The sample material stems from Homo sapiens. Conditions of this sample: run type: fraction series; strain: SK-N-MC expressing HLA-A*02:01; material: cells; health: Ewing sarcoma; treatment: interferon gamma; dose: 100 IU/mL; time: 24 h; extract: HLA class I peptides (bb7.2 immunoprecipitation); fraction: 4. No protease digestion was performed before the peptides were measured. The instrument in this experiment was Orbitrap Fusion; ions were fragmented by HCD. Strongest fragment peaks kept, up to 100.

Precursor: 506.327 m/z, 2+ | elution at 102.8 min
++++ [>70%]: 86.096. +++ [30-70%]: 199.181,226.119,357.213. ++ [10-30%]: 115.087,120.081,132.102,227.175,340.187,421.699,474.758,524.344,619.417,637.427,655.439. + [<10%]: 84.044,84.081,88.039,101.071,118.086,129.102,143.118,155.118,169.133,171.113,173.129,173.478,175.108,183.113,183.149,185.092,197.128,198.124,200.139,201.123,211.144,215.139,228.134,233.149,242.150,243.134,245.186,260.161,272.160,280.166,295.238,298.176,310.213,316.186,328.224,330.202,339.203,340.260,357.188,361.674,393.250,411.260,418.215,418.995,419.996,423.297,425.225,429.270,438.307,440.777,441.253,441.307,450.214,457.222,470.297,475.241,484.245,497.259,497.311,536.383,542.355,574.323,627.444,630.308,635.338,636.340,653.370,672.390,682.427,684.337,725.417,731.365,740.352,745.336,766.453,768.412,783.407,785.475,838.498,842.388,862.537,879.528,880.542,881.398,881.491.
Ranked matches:
* LLLTTIPQI: 0.99
PTMs: none | Theoretical neutral mass: 1010.6376 Da | Matched intensity: 61% | Backbone bonds with an ion: 7 of 8 | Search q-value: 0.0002 | Taxon: Homo sapiens | Measured neutral mass: 1010.639 Da
Annotation: imm(Q-NH3) at 84.044 | imm(L/I) at 86.096 | imm(Q) at 101.071 | y1 at 132.102 | internal-IP-CO at 183.149 | internal-LT-H2O at 197.128 | internal-PQ-CO at 198.124 | a2 at 199.181 | internal-IP at 211.144 | internal-LT at 215.139 | internal-PQ at 226.119 | b2 at 227.175 | y2-H2O at 242.150 | y2-NH3 at 243.134 | y2 at 260.161 | internal-LTT-H2O at 298.176 | internal-LLT-H2O at 310.213 | internal-LTT at 316.186 | internal-LLT at 328.224 | y3-H2O at 339.203 | y3-NH3 at 340.187 | b3 at 340.260 | y3 at 357.213 | b4-H2O at 423.297 | internal-LLTT at 429.270 | b4 at 441.307 | y4 at 470.297 | b5-H2O at 524.344 | b5 at 542.355 | a6 at 627.444 | b6-H2O at 637.427 | b6 at 655.439 | y6 at 672.390 | y7 at 785.475 | b8-H2O at 862.537 | b8 at 880.542